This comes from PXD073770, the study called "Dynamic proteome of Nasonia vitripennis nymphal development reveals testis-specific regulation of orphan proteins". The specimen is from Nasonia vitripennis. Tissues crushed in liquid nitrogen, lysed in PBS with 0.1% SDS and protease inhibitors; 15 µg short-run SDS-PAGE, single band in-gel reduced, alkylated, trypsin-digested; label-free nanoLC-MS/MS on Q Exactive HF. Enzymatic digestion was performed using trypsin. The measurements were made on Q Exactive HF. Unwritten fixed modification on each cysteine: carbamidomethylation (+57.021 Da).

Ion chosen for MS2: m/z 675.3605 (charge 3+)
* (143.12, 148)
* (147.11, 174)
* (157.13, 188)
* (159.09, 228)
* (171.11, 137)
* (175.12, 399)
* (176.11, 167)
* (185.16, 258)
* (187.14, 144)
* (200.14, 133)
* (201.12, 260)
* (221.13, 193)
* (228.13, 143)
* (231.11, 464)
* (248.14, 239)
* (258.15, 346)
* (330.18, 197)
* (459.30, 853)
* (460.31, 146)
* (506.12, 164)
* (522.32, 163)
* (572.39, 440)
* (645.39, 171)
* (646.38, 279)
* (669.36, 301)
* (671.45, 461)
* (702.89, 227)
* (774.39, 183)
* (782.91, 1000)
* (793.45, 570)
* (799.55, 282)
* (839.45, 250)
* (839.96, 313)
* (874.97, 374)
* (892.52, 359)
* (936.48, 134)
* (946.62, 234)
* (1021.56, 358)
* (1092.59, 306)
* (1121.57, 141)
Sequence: QFAICDDDLFKVIGVKR (0.99)
PTMs: only the fixed ones
Precursor mass error: +1.8 ppm
Intensity explained: 46%
Bond coverage: 10 of 16
Species: Nasonia vitripennis
Matched peaks: internal IG-CO at 143.12, internal IG at 171.11, y1+ at 175.12, a2+ at 248.14, internal CDDD at 506.12, y5+ at 572.39, y11++ at 645.39, prec-H2O+++ at 669.36, y6+ at 671.45, y12++ at 702.89, b13-H2O++ at 774.39, y13++ at 782.91, y7+ at 799.55, y14++ at 839.45, y14++ isotope at 839.96, y15++ at 874.97, y8+ at 946.62